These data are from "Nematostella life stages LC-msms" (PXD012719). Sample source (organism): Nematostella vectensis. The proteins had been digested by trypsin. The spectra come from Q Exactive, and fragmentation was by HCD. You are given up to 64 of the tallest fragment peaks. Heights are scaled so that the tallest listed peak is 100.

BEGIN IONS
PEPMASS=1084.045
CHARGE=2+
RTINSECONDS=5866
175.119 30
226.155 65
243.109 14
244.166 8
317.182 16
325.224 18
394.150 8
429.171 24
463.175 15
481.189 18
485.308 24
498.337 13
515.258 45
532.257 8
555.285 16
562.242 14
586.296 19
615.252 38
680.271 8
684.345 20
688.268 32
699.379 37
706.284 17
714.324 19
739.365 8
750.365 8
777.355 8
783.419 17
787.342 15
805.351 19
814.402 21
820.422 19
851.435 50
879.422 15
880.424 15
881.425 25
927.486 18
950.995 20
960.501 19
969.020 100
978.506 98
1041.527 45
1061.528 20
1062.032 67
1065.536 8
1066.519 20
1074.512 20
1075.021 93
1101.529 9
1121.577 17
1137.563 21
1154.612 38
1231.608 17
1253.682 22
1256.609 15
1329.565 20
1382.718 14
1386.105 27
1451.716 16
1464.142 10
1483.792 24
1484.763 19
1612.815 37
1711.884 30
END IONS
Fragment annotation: 175.119 y1 +R | 515.258 y4 +PQD | 586.296 y5 +A | 699.379 y6 +L | 814.402 y7 +D | 927.486 y8 +L | 1041.527 y9 +N | 1154.612 y10 +I | 1253.682 y11 +V | 1382.718 y12 +E | 1483.792 y13 +T | 1612.815 y14 +E | 1711.884 y15 +V | 969.020 y17++ +PK | 555.285 b5 | 960.501 y17-NH3++ | 1075.021 prec-H2O++ | 325.224 PKV internal
Leading candidate: DDPKVETEVINLDLAPQDR
Confidence in the match: very strong
PTMs: none
Formula: C92H151N25O35
Backbone bonds with an ion: 14 of 18
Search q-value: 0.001
Precursor neutral mass: 2166.075 Da
Order not shown by the fragments: P3-K4, P16-D18